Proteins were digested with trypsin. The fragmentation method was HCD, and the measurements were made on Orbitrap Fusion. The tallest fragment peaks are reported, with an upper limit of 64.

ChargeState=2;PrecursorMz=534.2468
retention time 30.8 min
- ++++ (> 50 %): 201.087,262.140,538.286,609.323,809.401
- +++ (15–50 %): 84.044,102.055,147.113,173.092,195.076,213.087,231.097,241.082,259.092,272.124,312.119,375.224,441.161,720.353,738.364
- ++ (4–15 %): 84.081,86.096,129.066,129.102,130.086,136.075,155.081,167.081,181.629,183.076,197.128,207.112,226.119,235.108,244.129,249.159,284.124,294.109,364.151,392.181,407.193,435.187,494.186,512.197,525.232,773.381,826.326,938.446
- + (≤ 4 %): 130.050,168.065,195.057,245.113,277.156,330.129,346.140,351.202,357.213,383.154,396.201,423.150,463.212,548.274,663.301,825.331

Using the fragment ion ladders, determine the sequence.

The neutral mass calculated from the precursor m/z 534.2468 and charge 2+ is 1066.479 Da.

We read the y series from the C-terminus, starting from water plus a proton (19.018):
y1 147.113: +128.095 = K
y2 262.140: +115.027 = D
y3 375.224: +113.084 = L/I
y4 538.286: +163.062 = Y
y5 609.323: +71.037 = A
y6 738.364: +129.041 = E
y7 809.401: +71.037 = A
y8 938.446: +129.045 = E
Subtract the last y ion from the whole peptide (MH+): 129.04 = E

Stepping through the b ions from the N-terminus, beginning from a proton (1.007):
b2 259.092: +258.085 = possibly E + E
b3 330.129: +71.037 = A

The matched sequence, EEAEAYIDK, has a theoretical mass of 1066.482 Da. The masses do not tell L from I, so that choice is not read from the ladders.

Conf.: 0.99
Interpreted peaks:
  147.113 y1
  262.140 y2
  375.224 y3
  538.286 y4
  609.323 y5
  738.364 y6
  809.401 y7
  938.446 y8
  259.092 b2
  330.129 b3
  129.102 y1-H2O
  130.086 y1-NH3
  244.129 y2-H2O
  245.113 y2-NH3
  357.213 y3-H2O
  720.353 y6-H2O
  396.201 y7-H2O++
  241.082 b2-H2O
  312.119 b3-H2O
  441.161 b4-H2O
  512.197 b5-H2O
  102.055 a1
  231.097 a2
  173.092 internal EA-CO
  183.076 internal EA-H2O
  201.087 internal EA
  207.112 internal AY-CO
  235.108 internal AY
  249.159 internal YI-CO
  272.124 internal AEA
  277.156 internal YI
  346.140 internal EAY-H2O
  364.151 internal EAY
  392.181 internal YID
  435.187 internal AEAY
  84.044 Imm-E-H2O
  84.081 Imm-K-NH3
  86.096 Imm-L/I
  136.075 Imm-Y